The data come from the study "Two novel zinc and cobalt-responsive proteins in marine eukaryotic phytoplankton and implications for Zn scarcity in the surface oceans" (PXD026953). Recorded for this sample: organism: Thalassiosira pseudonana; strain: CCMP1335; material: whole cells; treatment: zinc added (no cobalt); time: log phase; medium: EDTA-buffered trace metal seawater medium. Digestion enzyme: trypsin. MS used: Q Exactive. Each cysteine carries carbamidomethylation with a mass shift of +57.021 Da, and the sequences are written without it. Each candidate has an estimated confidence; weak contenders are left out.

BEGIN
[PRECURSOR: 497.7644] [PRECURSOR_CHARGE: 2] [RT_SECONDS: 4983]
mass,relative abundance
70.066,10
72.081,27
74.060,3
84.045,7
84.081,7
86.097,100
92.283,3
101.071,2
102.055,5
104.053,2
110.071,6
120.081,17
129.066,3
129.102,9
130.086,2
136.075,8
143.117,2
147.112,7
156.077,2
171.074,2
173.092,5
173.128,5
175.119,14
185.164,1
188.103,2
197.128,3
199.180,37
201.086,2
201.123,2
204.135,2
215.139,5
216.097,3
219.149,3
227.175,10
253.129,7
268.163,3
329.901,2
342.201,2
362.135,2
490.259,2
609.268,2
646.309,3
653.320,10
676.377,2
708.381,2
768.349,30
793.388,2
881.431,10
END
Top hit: LLDYTVDR
Estimated confidence: very high
Close rivals: none close
Modifications: none
Intensity explained: 66%
Observed mass: 993.514 Da
Ions assigned: 86.097 Imm-L/I | 199.180 a2 | 768.349 y6 | 72.081 Imm-V | 175.119 y1 | 227.175 b2 | 653.320 y5 | 881.431 y7 | 136.075 Imm-Y | 173.128 internal-TV-CO | 74.060 Imm-T | 342.201 b3 | 201.123 internal-TV | 490.259 y4